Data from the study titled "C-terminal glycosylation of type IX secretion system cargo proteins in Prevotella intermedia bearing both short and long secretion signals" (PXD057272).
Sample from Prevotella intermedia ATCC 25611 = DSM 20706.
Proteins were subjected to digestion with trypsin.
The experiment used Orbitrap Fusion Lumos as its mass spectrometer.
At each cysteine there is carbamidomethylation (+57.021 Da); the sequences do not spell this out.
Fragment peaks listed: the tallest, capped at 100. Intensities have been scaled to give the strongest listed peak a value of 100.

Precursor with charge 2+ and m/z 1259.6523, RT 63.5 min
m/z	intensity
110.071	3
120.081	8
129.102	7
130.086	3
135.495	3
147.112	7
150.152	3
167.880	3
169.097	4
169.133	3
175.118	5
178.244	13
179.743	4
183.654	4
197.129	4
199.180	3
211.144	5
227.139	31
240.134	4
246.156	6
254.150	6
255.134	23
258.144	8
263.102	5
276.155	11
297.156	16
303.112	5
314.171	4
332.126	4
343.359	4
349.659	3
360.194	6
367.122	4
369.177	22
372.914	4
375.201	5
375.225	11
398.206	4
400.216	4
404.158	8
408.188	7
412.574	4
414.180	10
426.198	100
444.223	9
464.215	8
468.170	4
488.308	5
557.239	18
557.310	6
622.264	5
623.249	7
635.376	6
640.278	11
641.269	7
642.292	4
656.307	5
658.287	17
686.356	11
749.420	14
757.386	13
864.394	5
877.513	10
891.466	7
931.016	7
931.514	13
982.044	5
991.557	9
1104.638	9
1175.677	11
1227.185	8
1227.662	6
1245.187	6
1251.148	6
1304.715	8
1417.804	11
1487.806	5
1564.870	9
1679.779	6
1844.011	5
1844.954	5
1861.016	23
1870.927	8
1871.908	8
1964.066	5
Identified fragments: 147.112 [y1 +K], 276.155 [y2 +E], 375.225 [y3 +V], 488.308 [y4 +I], 635.376 [y5 +F], 749.420 [y6 +N], 877.513 [y7 +K], 991.557 [y8 +N], 1104.638 [y9 +L], 1175.677 [y10 +A], 1304.715 [y11 +E], 1417.804 [y12 +L], 1564.870 [y13 +F], 1861.016 [y16 +PAQ], 931.016 [y16^2], 255.134 [b2 +[Delta:H(2)C(2)]-DL], 369.177 [b3 +N], 426.198 [b4 +G], 557.239 [b5 +M], 658.287 [b6 +T], 129.102 [y1-18], 130.086 [y1-17], 258.144 [y2-18], 408.188 [b4-18], 640.278 [b6-18], 227.139 [a2], 398.206 [a4], 1251.148 [precursor-17^2], 169.097 [int PA], 297.156 [int PAQ], 303.112 [int NGM], 314.171 [int LEA], 375.201 [int NFI], 404.158 [int NGMT], 444.223 [int PAQF], 557.310 [int PAQFL], 120.081 [imm F], 931.514 [y16^2 isotope]
Putative peptide: [Delta:H(2)C(2)]-DLNGMTPAQFLEALNKNFIVEK (0.90)
Modified residues: an acetaldehyde adduct on the N-terminus
Calculated monoisotopic mass: 2517.2937 Da
Precursor error: -1.5 ppm
Matched intensity: 65%
Backbone bonds with an ion: 18 of 21
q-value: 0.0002
Residues the ladder does not order: D1-L2, P7-Q9